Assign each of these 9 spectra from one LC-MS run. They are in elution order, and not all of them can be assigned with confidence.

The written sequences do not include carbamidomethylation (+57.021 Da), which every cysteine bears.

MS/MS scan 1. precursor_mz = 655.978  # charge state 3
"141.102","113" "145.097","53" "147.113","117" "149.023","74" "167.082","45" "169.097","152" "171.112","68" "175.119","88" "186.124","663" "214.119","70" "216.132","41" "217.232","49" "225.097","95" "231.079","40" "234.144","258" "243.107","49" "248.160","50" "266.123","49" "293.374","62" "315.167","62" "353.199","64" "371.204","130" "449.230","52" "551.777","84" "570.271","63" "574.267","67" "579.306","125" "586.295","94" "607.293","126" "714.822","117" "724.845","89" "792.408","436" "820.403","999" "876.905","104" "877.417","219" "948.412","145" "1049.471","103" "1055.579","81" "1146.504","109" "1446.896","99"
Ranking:
  NVSERPHPTGQSSSMHSK (confidence 0.90)
Formula: C79H128N28O29S | Theoretical neutral mass: 1964.9123 Da | Bonds covered: 8 of 17 | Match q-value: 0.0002 | Taxon: Schistosoma mansoni
Peak assignments:
- y_1, 147.113
- y_2, 234.144
- y_3, 371.204
- y_9, 948.412
- y_10, 1049.471
- y_11, 1146.504
- y_16 2+, 876.905
- b_2, 214.119
- b_5, 586.295
- b_7, 820.403
- y_2-H2O, 216.132
- y_3-H2O, 353.199
- a_2, 186.124
- a_7, 792.408
- int(HS), 225.097

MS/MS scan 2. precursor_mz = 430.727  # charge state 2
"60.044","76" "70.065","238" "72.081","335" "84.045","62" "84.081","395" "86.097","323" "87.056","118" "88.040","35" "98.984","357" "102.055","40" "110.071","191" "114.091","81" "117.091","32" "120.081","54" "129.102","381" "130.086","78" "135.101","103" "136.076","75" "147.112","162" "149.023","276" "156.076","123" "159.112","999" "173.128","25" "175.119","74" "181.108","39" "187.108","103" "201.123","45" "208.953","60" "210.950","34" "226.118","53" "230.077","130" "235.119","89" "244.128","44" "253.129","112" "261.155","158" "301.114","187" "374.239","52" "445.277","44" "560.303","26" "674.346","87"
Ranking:
  SVNDALNK (confidence 0.99)
Formula: C35H61N11O14 | Theoretical neutral mass: 859.4399 Da | Bonds covered: 6 of 7 | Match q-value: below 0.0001
Peak assignments:
- y_1, 147.112
- y_2, 261.155
- y_3, 374.239
- y_4, 445.277
- y_5, 560.303
- y_6, 674.346
- b_2, 187.108
- y_1-H2O, 129.102
- y_1-NH3, 130.086
- y_2-NH3, 244.128
- a_1, 60.044
- a_2, 159.112
- int(ND), 230.077
- int(NDA), 301.114
- immonium V, 72.081
- immonium K-NH3, 84.081
- immonium L/I, 86.097
- immonium N, 87.056
- immonium D, 88.040

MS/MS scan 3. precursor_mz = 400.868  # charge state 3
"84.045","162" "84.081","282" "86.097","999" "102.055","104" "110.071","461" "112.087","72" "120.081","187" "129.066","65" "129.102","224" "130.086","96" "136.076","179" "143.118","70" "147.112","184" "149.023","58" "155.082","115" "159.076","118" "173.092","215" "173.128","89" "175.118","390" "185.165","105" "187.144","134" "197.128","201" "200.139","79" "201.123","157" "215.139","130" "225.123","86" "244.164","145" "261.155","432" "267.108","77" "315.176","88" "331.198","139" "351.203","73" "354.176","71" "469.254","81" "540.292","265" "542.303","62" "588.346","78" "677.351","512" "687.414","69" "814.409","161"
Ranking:
  SAVEHHAFFR (confidence 0.99)
Formula: C55H77N17O14 | Theoretical neutral mass: 1199.5836 Da | Bonds covered: 6 of 9 | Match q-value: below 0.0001 | Taxon: Schistosoma mansoni
Peak assignments:
- y_1, 175.118
- y_3, 469.254
- y_4, 540.292
- y_5, 677.351
- y_6, 814.409
- b_2, 159.076
- immonium E-H2O, 84.045
- immonium E, 102.055
- immonium H, 110.071
- immonium R-NH3, 112.087
- immonium F, 120.081

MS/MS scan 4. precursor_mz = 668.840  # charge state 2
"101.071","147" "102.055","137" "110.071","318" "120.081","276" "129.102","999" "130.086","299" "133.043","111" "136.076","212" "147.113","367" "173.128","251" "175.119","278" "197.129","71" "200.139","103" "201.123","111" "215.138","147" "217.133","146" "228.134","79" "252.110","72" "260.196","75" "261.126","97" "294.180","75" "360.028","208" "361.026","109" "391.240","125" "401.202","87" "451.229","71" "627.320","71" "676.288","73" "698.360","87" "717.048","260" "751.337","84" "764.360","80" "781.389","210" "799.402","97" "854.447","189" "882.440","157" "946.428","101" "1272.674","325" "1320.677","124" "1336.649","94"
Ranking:
  RINENATM[+15.9949]PFK (confidence 0.99)
Formula: C57H93N17O18S | Theoretical neutral mass: 1335.6605 Da | Bonds covered: 6 of 10 | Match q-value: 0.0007
Peak assignments:
- y_1, 147.113
- y_2, 294.180
- y_3, 391.240
- b_5, 627.320
- b_6, 698.360
- b_7, 799.402
- b_8, 946.428
- y_1-H2O, 129.102
- y_1-NH3, 130.086
- b_7-H2O, 781.389
- b_8-CH4SO, 882.440
- immonium E, 102.055
- immonium F, 120.081

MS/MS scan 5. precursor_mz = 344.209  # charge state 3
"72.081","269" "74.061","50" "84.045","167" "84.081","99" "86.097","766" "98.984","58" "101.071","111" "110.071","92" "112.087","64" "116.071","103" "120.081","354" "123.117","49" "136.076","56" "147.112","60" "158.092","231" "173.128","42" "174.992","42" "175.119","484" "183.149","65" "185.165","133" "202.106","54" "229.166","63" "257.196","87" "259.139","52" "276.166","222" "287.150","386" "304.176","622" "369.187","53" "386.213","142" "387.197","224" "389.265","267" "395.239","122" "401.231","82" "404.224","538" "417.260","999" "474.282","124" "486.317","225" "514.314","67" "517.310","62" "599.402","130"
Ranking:
  FRLPIQTR (confidence 0.99)
Formula: C47H79N15O11 | Theoretical neutral mass: 1029.6083 Da | Bonds covered: 6 of 7 | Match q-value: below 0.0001 | Taxon: Schistosoma mansoni
Peak assignments:
- y_1, 175.119
- y_2, 276.166
- y_3, 404.224
- y_4, 517.310
- b_2, 304.176
- b_3, 417.260
- b_4, 514.314
- y_1-NH3, 158.092
- y_2-NH3, 259.139
- y_3-H2O, 386.213
- y_3-NH3, 387.197
- b_2-NH3, 287.150
- a_3, 389.265
- a_4, 486.317
- immonium T, 74.061
- immonium Q-NH3, 84.045
- immonium L/I, 86.097
- immonium Q, 101.071
- immonium R-NH3, 112.087
- immonium F, 120.081

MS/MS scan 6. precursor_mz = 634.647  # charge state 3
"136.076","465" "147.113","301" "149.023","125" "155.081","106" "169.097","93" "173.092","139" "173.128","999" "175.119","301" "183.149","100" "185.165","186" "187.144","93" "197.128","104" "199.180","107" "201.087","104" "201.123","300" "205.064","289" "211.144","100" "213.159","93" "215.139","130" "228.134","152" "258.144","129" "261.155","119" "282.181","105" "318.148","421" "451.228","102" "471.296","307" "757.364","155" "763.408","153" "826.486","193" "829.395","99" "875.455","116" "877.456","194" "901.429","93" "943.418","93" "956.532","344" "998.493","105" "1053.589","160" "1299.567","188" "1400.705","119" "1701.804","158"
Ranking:
  SIADDERLNQLEDQQK (confidence 0.60)
  something unlisted (confidence 0.40)
Peak assignments:
- y_1, 147.113
- y_11, 1400.705
- y_14, 1701.804
- b_2, 201.123
- y_2-NH3, 258.144
- a_2, 173.128

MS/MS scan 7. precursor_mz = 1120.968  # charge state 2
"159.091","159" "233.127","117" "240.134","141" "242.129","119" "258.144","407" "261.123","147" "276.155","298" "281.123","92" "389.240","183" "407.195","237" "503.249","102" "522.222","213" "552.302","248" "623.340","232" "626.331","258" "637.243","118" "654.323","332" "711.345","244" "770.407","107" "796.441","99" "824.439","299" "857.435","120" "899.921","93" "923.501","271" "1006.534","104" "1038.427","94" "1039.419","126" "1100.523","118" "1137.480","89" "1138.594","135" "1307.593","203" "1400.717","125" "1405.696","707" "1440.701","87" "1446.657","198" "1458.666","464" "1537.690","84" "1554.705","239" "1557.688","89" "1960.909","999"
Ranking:
  YGNDGCQGGTMDQSFAYLEK (confidence 0.90)
Formula: C94H137N25O35S2 | Theoretical neutral mass: 2239.9150 Da | Bonds covered: 9 of 19 | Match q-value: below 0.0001
Peak assignments:
- y_2, 276.155
- y_3, 389.240
- y_4, 552.302
- y_5, 623.340
- y_6, 770.407
- y_7, 857.435
- y_9, 1100.523
- y_13, 1446.657
- y_19 2+, 1039.419
- y_2-H2O, 258.144
- y_14-NH3, 1557.688

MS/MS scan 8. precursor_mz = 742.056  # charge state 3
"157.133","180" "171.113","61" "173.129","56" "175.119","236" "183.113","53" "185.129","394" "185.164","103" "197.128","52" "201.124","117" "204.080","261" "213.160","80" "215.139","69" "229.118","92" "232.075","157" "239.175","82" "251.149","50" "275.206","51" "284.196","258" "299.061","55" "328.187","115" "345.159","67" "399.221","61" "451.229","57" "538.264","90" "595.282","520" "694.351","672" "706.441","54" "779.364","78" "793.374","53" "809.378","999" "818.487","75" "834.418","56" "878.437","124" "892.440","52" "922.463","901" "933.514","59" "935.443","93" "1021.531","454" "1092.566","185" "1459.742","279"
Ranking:
  CALGIIHPNSDIDGMEILKK (confidence 0.90)
Formula: C96H162N26O30S2 | Theoretical neutral mass: 2223.1392 Da | Bonds covered: 6 of 19 | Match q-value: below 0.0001
Peak assignments:
- y_2, 275.206
- y_7, 818.487
- y_8, 933.514
- y_13, 1459.742
- b_2, 232.075
- b_3, 345.159
- a_2, 204.080

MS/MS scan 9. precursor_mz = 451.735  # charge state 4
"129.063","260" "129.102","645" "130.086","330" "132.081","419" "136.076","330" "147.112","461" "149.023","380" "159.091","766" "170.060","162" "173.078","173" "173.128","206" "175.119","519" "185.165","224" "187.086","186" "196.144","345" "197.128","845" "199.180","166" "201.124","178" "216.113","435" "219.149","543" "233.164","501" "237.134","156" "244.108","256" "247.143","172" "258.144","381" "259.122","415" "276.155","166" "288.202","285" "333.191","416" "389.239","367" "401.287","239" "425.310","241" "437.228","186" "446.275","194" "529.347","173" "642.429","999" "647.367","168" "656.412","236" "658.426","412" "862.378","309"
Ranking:
  QIGWEEHWLHVLEK (confidence 0.60)
  something unlisted (confidence 0.40)
Peak assignments:
- y_1, 147.112
- y_2, 276.155
- y_3, 389.239
- y_1-H2O, 129.102
- y_1-NH3, 130.086
- y_2-H2O, 258.144
- b_7-H2O, 862.378
- int(HWL), 437.228
- immonium W, 159.091

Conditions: The sample analysed here came from Schistosoma mansoni. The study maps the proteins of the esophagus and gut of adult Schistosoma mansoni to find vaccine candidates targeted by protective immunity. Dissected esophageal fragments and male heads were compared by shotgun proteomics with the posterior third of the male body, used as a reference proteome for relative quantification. Sample conditions: material: male posterior third (back end); time: adult, 45 days after mouse infection; sex: male. Proteolysis: trypsin.